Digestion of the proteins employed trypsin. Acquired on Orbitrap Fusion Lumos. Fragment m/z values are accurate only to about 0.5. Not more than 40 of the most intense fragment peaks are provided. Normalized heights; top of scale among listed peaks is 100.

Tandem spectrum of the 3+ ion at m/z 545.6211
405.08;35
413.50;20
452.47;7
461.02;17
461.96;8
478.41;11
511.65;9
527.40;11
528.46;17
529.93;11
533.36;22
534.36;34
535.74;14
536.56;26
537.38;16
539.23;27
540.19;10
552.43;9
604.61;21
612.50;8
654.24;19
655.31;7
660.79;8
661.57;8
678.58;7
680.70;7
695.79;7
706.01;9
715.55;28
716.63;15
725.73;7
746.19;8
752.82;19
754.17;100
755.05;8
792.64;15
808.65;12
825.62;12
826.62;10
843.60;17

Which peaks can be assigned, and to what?
m/z 405.08: y3 +VMR
m/z 552.43: y4 +F
m/z 715.55: y5 +Y
m/z 843.60: y6 +Q
m/z 604.61: y10++
m/z 725.73: y12++ +EL
m/z 754.17: y13++ +G
m/z 792.64: b8
m/z 461.02: b9++ +Q
m/z 534.36: y4-H2O
m/z 825.62: y6-H2O
m/z 716.63: y5 13C

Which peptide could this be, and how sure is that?
* KGELLGGHQYFVMR: firm

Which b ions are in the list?
b8 and b9.

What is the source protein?
Divinyl ether synthase CYP74M3 (CYP74M3, D8QZ31), residues 387 to 400 (other genes whose proteins hold it: 1).

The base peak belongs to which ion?
That peak, m/z 754.17, is y13++: the last 13 residues (GELLGGHQYFVMR), charge 2+.